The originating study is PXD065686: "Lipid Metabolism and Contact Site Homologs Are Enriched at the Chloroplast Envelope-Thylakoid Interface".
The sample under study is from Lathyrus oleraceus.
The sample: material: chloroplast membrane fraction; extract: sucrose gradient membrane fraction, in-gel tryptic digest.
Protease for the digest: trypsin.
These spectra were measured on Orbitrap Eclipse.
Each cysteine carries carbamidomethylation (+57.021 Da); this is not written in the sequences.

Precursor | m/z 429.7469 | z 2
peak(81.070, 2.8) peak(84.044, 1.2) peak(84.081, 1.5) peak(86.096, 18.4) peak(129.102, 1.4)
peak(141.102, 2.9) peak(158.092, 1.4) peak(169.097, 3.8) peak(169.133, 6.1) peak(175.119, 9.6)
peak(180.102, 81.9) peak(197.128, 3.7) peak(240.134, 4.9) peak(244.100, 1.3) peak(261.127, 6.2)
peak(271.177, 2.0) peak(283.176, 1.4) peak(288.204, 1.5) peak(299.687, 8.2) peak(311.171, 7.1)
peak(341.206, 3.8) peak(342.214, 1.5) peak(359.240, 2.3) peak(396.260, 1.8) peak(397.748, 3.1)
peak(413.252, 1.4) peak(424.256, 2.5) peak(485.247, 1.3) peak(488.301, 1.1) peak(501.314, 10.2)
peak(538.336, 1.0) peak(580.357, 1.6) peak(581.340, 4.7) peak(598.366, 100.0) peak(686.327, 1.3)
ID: LM[+15.9949]PAAALR
Est. probability: 0.99
PTMs: oxidation on M2; Precursor mass error: -0.1 ppm; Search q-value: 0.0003; From protein: Mitochondrial Rho GTPase (KIW84_061693, A0A9D4W4X0); Residues: 398-405; Observed mass: 857.479 Da; Order not shown by the fragments: L1-M2
Identified fragments: imm. L/I at 86.096, PA-CO internal at 141.102, y1-NH3 at 158.092, PA internal at 169.097, y1 at 175.119, b2-CH4SO at 197.128, PAA internal at 240.134, b2 at 261.127, y2-NH3 at 271.177, y2 at 288.204, y6²⁺ at 299.687, PAAA internal at 311.171, y3-NH3 at 342.214, y3 at 359.240, precursor-CH4SO²⁺ at 397.748, y4-NH3 at 413.252, PAAAL internal at 424.256, y5 at 501.314, y6-NH3 at 581.340, y6 at 598.366